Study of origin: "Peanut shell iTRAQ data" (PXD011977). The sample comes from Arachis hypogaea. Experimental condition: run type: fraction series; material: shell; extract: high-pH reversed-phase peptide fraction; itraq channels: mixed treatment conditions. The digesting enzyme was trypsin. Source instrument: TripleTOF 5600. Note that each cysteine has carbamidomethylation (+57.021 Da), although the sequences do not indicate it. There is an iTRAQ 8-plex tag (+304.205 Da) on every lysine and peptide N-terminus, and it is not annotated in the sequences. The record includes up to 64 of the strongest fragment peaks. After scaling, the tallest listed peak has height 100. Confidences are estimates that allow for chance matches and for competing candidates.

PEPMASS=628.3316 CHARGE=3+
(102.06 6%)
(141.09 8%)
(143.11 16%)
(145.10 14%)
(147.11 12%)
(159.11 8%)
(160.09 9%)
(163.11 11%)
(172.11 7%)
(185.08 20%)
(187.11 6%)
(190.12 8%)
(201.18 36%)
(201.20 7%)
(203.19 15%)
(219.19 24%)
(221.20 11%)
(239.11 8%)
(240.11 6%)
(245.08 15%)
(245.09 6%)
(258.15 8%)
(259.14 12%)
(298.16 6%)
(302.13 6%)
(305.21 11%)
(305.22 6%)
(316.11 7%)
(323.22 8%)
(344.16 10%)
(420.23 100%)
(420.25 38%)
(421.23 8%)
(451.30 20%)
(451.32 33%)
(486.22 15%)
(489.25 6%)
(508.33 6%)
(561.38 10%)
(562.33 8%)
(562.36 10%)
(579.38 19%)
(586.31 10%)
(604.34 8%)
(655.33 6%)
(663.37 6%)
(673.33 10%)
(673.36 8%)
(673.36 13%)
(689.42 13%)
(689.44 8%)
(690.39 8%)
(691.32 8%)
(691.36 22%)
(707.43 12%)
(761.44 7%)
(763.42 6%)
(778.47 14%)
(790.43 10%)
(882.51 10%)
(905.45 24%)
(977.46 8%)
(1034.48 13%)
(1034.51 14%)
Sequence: DPSSVDEAAQQK [99%]
Modifications: only the fixed ones
Molecular formula: C65[13C]14H131N21[15N]2O29
Monoisotopic mass: 1881.9893 Da
Error: -8.7 ppm
Organism: Arachis hypogaea
Precursor neutral mass: 1881.973 Da
Residues the ladder does not order: P2-S4
Assigned peaks: 420.23 b1, 451.32 y1, 905.45 b6, 691.36 b4, 579.38 y2, 486.22 internal PSSVD, 1034.51 b7, 778.47 y4, 689.42 y3-18, 707.43 y3, 562.36 y2-17, 790.43 b5, 586.31 b3-18, 673.36 b4-18, 316.11 internal DEA, 761.44 y4-17, 302.13 internal SVD